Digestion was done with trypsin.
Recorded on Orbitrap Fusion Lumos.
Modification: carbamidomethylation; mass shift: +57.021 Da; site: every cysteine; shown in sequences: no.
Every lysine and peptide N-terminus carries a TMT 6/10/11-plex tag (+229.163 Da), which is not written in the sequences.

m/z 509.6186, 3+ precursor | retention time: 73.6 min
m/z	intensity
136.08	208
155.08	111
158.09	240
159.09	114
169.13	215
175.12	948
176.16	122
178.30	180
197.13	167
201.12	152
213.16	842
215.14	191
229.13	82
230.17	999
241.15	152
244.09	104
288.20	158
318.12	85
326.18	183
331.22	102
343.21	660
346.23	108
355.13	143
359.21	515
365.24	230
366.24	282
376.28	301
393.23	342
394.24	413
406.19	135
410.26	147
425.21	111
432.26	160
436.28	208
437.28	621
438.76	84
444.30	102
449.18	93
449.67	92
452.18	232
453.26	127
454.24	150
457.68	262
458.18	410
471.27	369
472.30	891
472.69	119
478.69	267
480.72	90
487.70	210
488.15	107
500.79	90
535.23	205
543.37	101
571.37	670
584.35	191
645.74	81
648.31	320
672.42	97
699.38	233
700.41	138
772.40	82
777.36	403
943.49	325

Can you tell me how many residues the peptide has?
11 residues.

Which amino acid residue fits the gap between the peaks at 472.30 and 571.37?
The residue matching the gap of 99.07 is valine (V), residue mass 99.07.

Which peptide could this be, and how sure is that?
#1 ELVEQDIQPAR | 99%

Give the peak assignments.
y1-17 (158.09) | y1 (175.12) | y2-17 (229.13) | tag ion (230.17) | y3-17 (326.18) | a1 (331.22) | y3 (343.21) | b1 (359.21) | a2 (444.30) | y4-18 (453.26) | y4-17 (454.24) | y4 (471.27) | b2 (472.30) | a3 (543.37) | b3 (571.37) | y5 (584.35) | a4 (672.42) | y6 (699.38) | b4 (700.41) | b6 (943.49)